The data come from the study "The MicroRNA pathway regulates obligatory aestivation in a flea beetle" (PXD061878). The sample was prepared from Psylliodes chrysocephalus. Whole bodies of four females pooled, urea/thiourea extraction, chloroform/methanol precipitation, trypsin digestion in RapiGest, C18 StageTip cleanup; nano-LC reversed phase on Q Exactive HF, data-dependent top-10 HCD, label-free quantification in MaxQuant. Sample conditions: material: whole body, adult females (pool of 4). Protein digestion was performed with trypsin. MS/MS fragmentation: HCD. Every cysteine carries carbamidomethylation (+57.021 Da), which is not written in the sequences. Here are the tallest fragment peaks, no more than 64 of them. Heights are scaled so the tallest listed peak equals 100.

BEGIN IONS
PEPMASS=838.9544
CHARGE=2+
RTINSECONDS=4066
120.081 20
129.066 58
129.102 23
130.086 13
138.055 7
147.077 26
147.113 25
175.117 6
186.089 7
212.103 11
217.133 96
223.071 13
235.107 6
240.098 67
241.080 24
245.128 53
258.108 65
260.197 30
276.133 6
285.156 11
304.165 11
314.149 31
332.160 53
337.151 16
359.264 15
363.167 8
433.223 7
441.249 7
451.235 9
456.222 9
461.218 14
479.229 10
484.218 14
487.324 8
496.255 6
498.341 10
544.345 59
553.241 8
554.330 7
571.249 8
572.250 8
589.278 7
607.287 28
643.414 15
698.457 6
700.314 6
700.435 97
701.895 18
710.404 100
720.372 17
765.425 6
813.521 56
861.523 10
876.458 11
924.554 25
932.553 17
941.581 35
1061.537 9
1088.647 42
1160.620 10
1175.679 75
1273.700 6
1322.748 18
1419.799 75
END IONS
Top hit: EQPFSFQLGVGQVIK
Probability: 99%
Could also be: none in contention
Chemical formula: C78H121N19O22
Calculated monoisotopic mass: 1675.8934 Da
Matched intensity: 81%
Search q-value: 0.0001
Protein's organism: Psylliodes chrysocephalus
Stretches of unproven order: E1-Q2
Assignments:
* 120.081 = imm. F
* 129.102 = y1-H2O
* 130.086 = y1-NH3
* 147.113 = y1
* 186.089 = internal-GQ
* 217.133 = internal-PF-CO
* 235.107 = internal-FS
* 240.098 = b2-H2O
* 241.080 = b2-NH3
* 245.128 = internal-PF
* 258.108 = b2
* 260.197 = y2
* 276.133 = internal-FQ
* 285.156 = internal-VGQ
* 314.149 = internal-PFS-H2O
* 332.160 = internal-PFS
* 337.151 = b3-H2O
* 359.264 = y3
* 363.167 = internal-SFQ
* 479.229 = internal-PFSF
* 484.218 = b4-H2O
* 487.324 = y4
* 544.345 = y5
* 571.249 = b5-H2O
* 607.287 = internal-PFSFQ
* 643.414 = y6
* 700.435 = y7
* 701.895 = y13-NH3²⁺
* 710.404 = y13²⁺
* 720.372 = internal-PFSFQL
* 765.425 = y14-H2O²⁺
* 813.521 = y8
* 924.554 = y9-NH3
* 941.581 = y9
* 1088.647 = y10
* 1175.679 = y11
* 1322.748 = y12
* 1419.799 = y13